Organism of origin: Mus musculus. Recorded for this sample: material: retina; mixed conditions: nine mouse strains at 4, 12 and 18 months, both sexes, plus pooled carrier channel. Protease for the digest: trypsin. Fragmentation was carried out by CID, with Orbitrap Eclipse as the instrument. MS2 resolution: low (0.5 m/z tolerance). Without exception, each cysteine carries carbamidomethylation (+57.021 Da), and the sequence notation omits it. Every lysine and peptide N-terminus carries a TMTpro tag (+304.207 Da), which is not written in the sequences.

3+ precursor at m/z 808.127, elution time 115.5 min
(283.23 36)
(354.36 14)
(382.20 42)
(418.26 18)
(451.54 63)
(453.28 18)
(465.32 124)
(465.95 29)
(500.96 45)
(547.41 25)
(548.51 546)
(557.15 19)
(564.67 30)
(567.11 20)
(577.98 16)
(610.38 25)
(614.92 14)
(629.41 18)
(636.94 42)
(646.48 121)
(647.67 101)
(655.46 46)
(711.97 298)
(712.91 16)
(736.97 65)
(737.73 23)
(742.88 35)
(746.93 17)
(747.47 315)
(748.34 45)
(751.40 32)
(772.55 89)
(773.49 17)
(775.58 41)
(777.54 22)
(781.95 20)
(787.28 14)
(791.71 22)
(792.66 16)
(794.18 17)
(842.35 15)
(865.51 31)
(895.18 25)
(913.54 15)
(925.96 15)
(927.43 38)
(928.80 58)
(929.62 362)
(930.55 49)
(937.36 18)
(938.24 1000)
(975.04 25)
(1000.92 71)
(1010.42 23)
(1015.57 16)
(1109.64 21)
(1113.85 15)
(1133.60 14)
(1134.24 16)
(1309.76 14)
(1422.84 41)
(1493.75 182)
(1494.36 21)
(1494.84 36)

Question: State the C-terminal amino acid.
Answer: Lysine, written K.

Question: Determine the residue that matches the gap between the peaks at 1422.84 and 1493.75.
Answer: The spacing of 70.91 matches alanine (A), whose residue mass is 71.04.

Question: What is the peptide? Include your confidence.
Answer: ITGECPFSLLAPGQVPK
Posterior probability: 99%
Lower-ranked matches: none

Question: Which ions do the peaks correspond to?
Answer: 451.54 [y1+] | 465.32 [y6++] | 500.96 [y7++] | 548.51 [y2+] | 646.48 [b9-H2O++] | 655.46 [b9++] | 711.97 [b10++] | 747.47 [b11++] | 775.58 [y4+] | 865.51 [b5+] | 929.62 [y6+] | 930.55 [y6+ iso1] | 938.24 [b15++] | 1109.64 [b7+] | 1309.76 [b9+] | 1422.84 [b10+] | 1493.75 [b11+]